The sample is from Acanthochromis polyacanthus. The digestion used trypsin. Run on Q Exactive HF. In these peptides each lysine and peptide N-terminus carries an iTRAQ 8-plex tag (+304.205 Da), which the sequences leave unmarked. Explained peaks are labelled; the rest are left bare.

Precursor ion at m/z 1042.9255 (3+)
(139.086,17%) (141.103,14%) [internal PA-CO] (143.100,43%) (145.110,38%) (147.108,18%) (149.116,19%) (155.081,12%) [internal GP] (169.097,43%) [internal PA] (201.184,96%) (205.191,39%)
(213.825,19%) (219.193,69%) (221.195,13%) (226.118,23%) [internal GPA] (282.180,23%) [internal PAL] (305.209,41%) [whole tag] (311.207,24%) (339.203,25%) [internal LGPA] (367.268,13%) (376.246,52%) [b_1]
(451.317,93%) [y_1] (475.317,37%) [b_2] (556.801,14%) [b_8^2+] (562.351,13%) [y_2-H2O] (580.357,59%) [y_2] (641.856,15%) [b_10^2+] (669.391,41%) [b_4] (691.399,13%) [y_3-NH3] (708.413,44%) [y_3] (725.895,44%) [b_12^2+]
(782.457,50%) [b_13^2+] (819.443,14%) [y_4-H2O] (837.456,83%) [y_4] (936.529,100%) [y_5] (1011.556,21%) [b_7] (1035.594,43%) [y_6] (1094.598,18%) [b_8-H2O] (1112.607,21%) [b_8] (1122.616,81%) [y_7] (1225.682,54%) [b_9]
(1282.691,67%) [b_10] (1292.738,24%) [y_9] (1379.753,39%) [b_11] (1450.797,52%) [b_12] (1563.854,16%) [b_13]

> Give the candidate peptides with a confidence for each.
- AVGHINDTLGPALIASGISVVEQEK 0.99

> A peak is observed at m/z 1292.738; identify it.
m/z 1292.738: y_9, the last 9 residues (GISVVEQEK), charge 1+.

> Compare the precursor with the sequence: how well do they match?
Theoretical m/z 1042.9255; mass error 0.0 ppm.

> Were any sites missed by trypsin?
Missed cleavages: none.

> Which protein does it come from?
phosphopyruvate hydratase (A0A3Q1FKE7), residues 65 to 89.